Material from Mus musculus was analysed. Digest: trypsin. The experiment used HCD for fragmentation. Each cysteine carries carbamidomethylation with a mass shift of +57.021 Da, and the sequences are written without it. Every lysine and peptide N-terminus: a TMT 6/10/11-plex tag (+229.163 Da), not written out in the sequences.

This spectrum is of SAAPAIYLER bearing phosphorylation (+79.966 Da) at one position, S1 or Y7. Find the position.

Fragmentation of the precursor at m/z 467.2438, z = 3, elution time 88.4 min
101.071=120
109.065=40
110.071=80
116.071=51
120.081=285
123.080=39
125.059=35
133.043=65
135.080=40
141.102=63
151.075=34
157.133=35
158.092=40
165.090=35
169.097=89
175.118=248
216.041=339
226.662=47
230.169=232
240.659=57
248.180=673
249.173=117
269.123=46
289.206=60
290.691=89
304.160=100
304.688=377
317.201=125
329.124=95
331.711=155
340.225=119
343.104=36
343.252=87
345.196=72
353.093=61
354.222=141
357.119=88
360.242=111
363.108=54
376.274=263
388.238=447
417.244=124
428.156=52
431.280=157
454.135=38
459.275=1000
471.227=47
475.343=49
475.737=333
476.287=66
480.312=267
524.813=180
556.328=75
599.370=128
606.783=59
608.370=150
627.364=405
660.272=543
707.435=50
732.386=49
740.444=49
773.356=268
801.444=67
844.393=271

The signal assigned to b2 at 388.238, b3 at 459.275 and y4 at 660.272 is compatible with Y7 and not with S1. The location is Y7: SAAPAIY(ph)LER.

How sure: confident
Assignments: 175.118 [y1 +R] | 304.160 [y2 +E] | 417.244 [y3 +L] | 660.272 [y4 +Y(ph)] | 773.356 [y5 +I] | 844.393 [y6 +A] | 471.227 [y7(2+) +P] | 317.201 [b1 +S] | 388.238 [b2 +A] | 459.275 [b3 +A] | 556.328 [b4 +P] | 627.364 [b5 +A] | 740.444 [b6 +I] | 158.092 [y1-NH3] | 289.206 [a1] | 360.242 [a2] | 431.280 [a3] | 599.370 [a5] | 141.102 [internal-AP-CO] | 169.097 [internal-AP] | 329.124 [internal-IY(ph)-CO] | 357.119 [internal-IY(ph)] | 428.156 [internal-AIY(ph)] | 216.041 [imm. Y(ph)] | 230.169 [whole tag]